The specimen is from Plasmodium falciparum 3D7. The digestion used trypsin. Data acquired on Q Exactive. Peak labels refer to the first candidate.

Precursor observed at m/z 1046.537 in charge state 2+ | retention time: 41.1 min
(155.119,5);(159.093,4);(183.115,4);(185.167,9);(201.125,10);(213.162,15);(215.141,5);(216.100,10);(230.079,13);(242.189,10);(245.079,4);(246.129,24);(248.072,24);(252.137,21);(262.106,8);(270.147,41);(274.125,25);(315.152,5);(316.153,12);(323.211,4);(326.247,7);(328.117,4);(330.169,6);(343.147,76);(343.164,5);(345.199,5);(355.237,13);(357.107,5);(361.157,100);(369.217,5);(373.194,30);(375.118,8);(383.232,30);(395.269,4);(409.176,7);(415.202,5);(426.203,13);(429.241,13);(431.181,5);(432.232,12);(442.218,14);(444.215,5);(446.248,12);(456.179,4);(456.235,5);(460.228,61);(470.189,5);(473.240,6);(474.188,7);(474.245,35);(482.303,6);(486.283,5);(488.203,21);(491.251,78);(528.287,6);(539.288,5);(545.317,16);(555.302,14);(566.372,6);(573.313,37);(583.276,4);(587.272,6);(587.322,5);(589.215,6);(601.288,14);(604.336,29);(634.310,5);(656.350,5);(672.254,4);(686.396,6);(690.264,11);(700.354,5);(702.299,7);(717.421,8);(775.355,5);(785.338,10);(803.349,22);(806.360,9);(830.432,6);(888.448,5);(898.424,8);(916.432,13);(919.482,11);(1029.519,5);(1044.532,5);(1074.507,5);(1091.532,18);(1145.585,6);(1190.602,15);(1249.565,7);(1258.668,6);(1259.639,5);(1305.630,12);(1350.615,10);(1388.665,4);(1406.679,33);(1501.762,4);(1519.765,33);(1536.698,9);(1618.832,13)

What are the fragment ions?
y2 +NE	262.106
y4 +KT	491.251
y5 +I	604.336
y6 +I	717.421
y8 +SD	919.482
y10 +GD	1091.532
y11 +V	1190.602
y12 +D	1305.630
y13 +T	1406.679
y14 +I	1519.765
y15 +V	1618.832
b2 +IS	201.125
b3 +C(cam)	361.157
b4 +L	474.245
b5 +V	573.313
b6 +I	686.396
y2-NH3	245.079
y4-H2O	473.240
y10-NH3	1074.507
y13-H2O	1388.665
y14-H2O	1501.762
b2-H2O	183.115
b3-H2O	343.147
b4-H2O	456.235
b5-H2O	555.302
a4	446.248
a5	545.317
internal-LV-CO	185.167
internal-LV	213.162
internal-IT	215.141
internal-TN	216.100
internal-IK	242.189
internal-C(cam)L-CO	246.129
internal-SC(cam)	248.072
internal-C(cam)L	274.125
internal-TDV	316.153
internal-LVI	326.247
internal-ITD	330.169
internal-C(cam)LV	373.194
internal-GDSD	375.118
internal-VITD	429.241
internal-DSDI	431.181
internal-SC(cam)LV	460.228
internal-C(cam)LVI	486.283

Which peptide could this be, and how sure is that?
* ISC(cam)LVITDVGDSDIIKTNE, probable

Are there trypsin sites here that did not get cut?
Missed after K16; count 1.

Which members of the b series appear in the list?
b2, b3, b4, b5 and b6.

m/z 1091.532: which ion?
The peak at m/z 1091.532 belongs to y10, i.e. the last 10 residues (GDSDIIKTNE), charge 1+.